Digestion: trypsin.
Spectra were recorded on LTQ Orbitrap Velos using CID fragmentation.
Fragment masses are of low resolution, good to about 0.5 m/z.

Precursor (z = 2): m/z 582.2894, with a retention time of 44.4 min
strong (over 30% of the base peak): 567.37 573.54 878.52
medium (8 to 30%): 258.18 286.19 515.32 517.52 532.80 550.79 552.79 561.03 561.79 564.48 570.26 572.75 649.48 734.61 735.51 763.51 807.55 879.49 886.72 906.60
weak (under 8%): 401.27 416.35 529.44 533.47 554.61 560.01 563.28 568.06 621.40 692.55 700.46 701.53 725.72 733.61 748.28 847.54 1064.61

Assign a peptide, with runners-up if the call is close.
- VWDNPEYIK: firm, 99%

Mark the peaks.
a2	258.18
b2	286.19
b3	401.27
b4	515.32
y8²⁺	532.80
prec-H2O²⁺	573.54
y5	649.48
y6	763.51
y7	878.52
y7 iso1	879.49
y8	1064.61

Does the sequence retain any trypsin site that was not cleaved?
Missed sites: 0.

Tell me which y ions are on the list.
y5, y6, y7 and y8.